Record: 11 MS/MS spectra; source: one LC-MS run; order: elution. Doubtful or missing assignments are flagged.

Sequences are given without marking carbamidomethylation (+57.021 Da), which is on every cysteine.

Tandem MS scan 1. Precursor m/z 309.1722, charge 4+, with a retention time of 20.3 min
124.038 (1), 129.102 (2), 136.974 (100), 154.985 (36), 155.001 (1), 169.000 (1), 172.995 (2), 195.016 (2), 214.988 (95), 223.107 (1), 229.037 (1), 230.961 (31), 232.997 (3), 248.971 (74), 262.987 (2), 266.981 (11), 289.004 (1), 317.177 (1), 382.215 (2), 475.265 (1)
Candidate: NAVSVHHALASK (60%)
Observed mass: 1232.660 Da
Fragment annotation: {"y1-H2O": 129.102, "y9^3+": 317.177, "y7^2+": 382.215, "y9^2+": 475.265}

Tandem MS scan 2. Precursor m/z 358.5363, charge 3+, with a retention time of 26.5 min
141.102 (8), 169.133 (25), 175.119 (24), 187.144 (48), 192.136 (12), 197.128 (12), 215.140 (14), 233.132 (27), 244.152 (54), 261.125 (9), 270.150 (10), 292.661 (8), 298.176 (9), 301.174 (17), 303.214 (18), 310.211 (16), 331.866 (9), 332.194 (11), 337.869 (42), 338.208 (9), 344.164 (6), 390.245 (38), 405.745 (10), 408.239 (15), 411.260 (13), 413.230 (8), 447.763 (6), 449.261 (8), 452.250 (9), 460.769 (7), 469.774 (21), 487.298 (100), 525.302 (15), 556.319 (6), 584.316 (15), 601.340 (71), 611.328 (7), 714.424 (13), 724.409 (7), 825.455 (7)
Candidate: NLTNLASNVK (55%)
Observed mass: 1072.587 Da
Fragment annotation: {"b5": 556.319}
Likely also present: M(+15.99)LTINPSKR, charge 3, m/z 359.20; its peaks: y1 175.119, b2 261.125, y2 303.214, y3 390.245, y4 487.298, y5 601.340, y6 714.424

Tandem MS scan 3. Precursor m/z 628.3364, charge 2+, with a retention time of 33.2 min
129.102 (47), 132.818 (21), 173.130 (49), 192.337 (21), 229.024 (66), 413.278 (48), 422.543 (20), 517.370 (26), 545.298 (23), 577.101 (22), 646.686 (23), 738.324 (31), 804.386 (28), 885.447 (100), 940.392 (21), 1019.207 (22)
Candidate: KELPQDLEGAR (60%)
Observed mass: 1254.658 Da
Fragment annotation: {"y5": 545.298, "y8": 885.447}

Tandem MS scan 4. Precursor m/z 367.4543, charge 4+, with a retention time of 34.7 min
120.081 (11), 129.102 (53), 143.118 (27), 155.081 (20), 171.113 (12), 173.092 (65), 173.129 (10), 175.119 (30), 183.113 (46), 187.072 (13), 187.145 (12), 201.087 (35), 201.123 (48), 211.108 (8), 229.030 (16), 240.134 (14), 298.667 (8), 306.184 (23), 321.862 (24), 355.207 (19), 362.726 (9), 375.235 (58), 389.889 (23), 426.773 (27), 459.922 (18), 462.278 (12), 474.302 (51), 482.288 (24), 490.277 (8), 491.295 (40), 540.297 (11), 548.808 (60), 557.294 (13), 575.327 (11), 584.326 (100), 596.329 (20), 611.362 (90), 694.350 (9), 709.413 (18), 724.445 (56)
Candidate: AEVADEKLHVTVR (99%)
Observed mass: 1465.788 Da
Residues whose order the peaks leave open: A1-E2, T11-V12
Fragment annotation: {"internal VA-CO": 143.118, "internal VA": 171.113, "a2": 173.092, "internal VT-CO": 173.129, "y1": 175.119, "internal VT-H2O": 183.113, "internal AD": 187.072, "b2": 201.087, "internal VT": 201.123, "y5^2+": 306.184, "y6^2+": 362.726, "y3": 375.235, "y10^3+": 389.889, "y7^2+": 426.773, "y4": 474.302, "y8-H2O^2+": 482.288, "y8^2+": 491.295, "y9-NH3^2+": 540.297, "y9^2+": 548.808, "y10-H2O^2+": 575.327, "y10^2+": 584.326, "y5": 611.362, "y6": 724.445}

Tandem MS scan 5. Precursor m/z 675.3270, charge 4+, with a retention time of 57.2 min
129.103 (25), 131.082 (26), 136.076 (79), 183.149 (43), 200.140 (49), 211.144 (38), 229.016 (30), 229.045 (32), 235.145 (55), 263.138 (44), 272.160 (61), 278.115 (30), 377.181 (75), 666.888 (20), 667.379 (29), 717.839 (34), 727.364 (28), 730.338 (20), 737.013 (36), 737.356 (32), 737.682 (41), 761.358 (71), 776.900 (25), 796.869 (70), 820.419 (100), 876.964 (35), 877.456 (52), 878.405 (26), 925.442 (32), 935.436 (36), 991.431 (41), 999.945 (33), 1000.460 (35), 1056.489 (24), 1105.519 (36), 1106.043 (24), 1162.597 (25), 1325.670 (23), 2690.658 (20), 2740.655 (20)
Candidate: VYNIPLENYASGSDHLGSHERPDK (90%)
Observed mass: 2697.279 Da
Residues whose order the peaks leave open: V1-Y2, G12-L16, G17-K24
Fragment annotation: {"y1-H2O": 129.103, "immonium Y": 136.076, "internal IP-CO": 183.149, "internal IP": 211.144, "a2": 235.145, "b2": 263.138, "internal YN": 278.115, "b3": 377.181, "y13^2+": 717.839, "y20^3+": 737.013, "y14^2+": 761.358, "y15^2+": 796.869, "y16^2+": 878.405, "y8": 925.442, "y17^2+": 935.436, "y18-NH3^2+": 991.431, "y18^2+": 999.945, "y19^2+": 1056.489}

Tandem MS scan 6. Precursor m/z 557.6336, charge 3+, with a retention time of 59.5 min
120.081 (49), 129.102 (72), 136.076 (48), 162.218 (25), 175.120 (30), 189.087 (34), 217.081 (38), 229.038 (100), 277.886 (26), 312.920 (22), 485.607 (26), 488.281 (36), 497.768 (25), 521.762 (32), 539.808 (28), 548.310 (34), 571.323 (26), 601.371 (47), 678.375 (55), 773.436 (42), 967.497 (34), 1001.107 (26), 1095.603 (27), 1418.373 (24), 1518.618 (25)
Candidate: DTVFLKDNHLAIER (99%)
Observed mass: 1669.879 Da
Residues whose order the peaks leave open: D1-T2, F4-L5, D7-H9, A11-E13
Fragment annotation: {"immonium F": 120.081, "y1": 175.120, "a2": 189.087, "b2": 217.081, "y12^3+": 485.607, "y4": 488.281, "y5": 601.371, "y11^2+": 678.375, "y8": 967.497, "y9": 1095.603}

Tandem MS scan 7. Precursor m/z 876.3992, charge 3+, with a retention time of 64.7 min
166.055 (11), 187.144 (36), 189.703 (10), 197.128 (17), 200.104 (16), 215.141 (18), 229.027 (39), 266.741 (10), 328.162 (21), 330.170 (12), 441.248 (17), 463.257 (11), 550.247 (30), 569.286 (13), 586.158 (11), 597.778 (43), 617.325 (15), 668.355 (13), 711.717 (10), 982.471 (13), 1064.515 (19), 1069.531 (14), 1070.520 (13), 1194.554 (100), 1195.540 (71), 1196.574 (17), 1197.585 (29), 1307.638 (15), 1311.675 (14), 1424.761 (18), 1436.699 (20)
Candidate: TIGEQCSVCGVELPDNEAVEQHR (90%)
Observed mass: 2626.176 Da
Residues whose order the peaks leave open: T1-I2, G3-V11, P14-D15, N16-A18, E20-R23
Fragment annotation: {"a2": 187.144, "b2-H2O": 197.128, "b2": 215.141, "y4": 569.286, "y10^2+": 597.778, "y5": 668.355, "y8": 982.471, "y10": 1194.554, "y11": 1307.638, "y12": 1436.699}

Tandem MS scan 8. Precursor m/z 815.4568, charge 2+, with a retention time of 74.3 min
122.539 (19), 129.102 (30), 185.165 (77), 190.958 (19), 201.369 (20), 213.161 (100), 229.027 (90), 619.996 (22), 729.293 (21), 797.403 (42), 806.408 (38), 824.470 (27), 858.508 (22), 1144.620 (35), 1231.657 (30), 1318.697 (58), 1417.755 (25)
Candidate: VLVSSGQTEVLEQLK (90%)
Observed mass: 1628.899 Da
Residues whose order the peaks leave open: V1-L2, G6-T8, E9-K15
Fragment annotation: {"y1-H2O": 129.102, "a2": 185.165, "b2": 213.161, "y7": 858.508, "y10": 1144.620, "y11": 1231.657, "y12": 1318.697, "y13": 1417.755}

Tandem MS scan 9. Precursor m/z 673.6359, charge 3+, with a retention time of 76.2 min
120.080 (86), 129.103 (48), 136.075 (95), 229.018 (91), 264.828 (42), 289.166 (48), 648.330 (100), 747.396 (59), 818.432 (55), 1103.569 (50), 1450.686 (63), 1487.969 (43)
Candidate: NAFDYSEGTDTAVDLTSGR (60%)
Observed mass: 2017.886 Da
Fragment annotation: {"immonium F": 120.080, "immonium Y": 136.075, "y6": 648.330, "y7": 747.396, "y8": 818.432}

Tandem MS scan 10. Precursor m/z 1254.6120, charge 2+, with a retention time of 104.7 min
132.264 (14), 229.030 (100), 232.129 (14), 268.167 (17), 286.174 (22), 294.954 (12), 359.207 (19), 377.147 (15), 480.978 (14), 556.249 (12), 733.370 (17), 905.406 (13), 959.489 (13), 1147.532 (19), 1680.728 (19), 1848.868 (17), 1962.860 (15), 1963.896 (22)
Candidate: LATLFGGPADTGFLNQGDTWSSPR (90%)
Observed mass: 2507.209 Da
Residues whose order the peaks leave open: L1-T3, L4-F5, P8-A9, D10-L14, N15-Q16, G17-D18, T19-S21, S22-R24
Fragment annotation: {"b3-H2O": 268.167, "b3": 286.174, "y3": 359.207, "y6": 733.370, "y8": 905.406, "y10": 1147.532, "y15": 1680.728, "y17": 1848.868, "y19": 1962.860}

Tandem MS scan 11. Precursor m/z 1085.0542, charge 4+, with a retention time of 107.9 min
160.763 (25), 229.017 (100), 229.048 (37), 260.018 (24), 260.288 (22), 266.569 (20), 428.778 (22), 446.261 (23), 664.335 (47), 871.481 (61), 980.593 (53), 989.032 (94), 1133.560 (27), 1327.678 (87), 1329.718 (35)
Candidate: EGPFPLILLPQFGGYWIEGTNHEITSIPETEPLQSPTTK (60%)
Observed mass: 4336.188 Da
Fragment annotation: {"y4": 446.261, "y12^2+": 664.335, "y8": 871.481, "b9": 980.593, "y12": 1327.678}

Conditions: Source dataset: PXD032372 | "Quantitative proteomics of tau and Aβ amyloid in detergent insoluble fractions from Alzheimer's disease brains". Organism: Homo sapiens. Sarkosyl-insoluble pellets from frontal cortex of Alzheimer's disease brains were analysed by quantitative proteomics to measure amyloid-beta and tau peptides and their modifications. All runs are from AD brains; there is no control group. Digestion of the proteins employed trypsin. Fragment spectra were generated by HCD and measured on Orbitrap Eclipse.